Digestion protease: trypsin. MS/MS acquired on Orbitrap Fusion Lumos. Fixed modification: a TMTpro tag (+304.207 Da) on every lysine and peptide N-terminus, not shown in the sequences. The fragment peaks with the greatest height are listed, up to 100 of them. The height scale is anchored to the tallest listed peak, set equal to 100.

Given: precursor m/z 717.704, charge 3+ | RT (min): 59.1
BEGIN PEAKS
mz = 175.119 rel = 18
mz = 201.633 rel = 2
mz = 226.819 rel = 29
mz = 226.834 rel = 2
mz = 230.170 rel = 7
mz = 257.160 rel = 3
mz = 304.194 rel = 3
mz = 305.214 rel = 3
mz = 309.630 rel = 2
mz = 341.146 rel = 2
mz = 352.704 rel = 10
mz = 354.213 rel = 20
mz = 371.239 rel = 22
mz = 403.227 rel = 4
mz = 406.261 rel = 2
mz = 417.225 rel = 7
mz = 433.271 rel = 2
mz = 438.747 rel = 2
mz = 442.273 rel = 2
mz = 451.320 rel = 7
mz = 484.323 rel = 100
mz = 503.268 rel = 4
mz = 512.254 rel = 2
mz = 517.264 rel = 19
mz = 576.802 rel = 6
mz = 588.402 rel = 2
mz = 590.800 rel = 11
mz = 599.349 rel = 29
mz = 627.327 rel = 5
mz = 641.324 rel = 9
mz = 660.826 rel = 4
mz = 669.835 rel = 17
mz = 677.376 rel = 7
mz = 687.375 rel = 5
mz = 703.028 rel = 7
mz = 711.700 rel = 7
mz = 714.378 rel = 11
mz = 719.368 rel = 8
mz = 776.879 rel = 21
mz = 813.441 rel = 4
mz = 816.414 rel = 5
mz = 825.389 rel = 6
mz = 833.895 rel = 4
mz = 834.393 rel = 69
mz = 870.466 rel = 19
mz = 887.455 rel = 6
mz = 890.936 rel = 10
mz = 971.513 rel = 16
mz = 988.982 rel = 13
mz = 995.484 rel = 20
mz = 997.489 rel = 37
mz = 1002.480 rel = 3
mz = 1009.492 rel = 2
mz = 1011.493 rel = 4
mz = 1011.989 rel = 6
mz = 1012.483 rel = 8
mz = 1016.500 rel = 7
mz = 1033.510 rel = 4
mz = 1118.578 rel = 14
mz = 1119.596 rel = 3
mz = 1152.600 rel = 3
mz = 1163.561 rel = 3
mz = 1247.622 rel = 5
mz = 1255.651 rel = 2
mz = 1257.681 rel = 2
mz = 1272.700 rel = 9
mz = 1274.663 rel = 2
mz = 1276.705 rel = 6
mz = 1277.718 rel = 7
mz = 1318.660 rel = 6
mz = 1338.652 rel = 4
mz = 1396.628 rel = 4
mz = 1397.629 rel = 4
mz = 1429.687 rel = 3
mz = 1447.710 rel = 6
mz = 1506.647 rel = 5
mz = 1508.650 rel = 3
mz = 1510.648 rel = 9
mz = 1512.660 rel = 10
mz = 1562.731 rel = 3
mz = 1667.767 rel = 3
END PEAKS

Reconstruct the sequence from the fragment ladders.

The precursor, m/z 717.704 with charge state 3+, has neutral mass 2150.090 Da.

y series, C-terminal end first, starting from the mass of water plus a proton (19.018):
y1 175.119: +156.101 = R
y3 371.239: +196.120 = perhaps P + V (order unknown)
y4 484.323: +113.084 = L/I
y5 599.349: +115.026 = D
y6 714.378: +115.029 = D
y7 813.441: +99.063 = V
y8 870.466: +57.025 = G
y9 971.513: +101.047 = T
y10 1118.578: +147.065 = F
y11 1247.622: +129.044 = E
y12 1318.660: +71.038 = A
y13 1447.710: +129.050 = E
y14 1562.731: +115.021 = D
Delta (MH+ - last y): 588.37 = perhaps Q + R, after taking off the terminal +304.21 (order unknown)

The b ladder begins at 1.007 (a proton) and is read from the N-terminus:
b1 433.271: +432.264 = Q with the terminal +304.21
b? 1338.652: +905.381 = a gap (residues unknown)
b? 1667.767: +329.115 = a gap (residues unknown)

Between the cleavages of b 433.271 and y 1562.731, by the precursor mass: 156.10 = R

Sequence with mass gaps: QRDEAEFTGVDDL[gap 196.120]R. L = Leu or Ile.

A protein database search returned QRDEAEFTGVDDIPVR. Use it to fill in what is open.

Gap 196.120 -> PV (196.121)
Its calculated mass is 2150.093 Da, and the precursor gives 2150.090.

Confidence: almost certain, 99%
Explained peaks:
y4	484.323
b12 2+	834.393
y5	599.349
y3	371.239
b11 2+	776.879
y3-NH3	354.213
b6 2+	517.264
y8	870.466
y1	175.119
b9 2+	669.835
y9	971.513
y10	1118.578
y6	714.378
b7 2+	590.800
b3 2+	352.704
b13 2+	890.936
b8 2+	641.324
b10 2+	719.368
b6-NH3	1016.500
precursor-H2O 3+	711.700
b4 2+	417.225
y13	1447.710
b12-H2O 2+	825.389
b5-NH3	887.455
y12	1318.660
b3-NH3	687.375
b4-NH3	816.414
y11	1247.622
y7	813.441
b9	1338.652
b9-H2O 2+	660.826
y14	1562.731
tag ion	305.214
b12	1667.767
b7-NH3	1163.561
y13-H2O	1429.687
y2-NH3	257.160
b1	433.271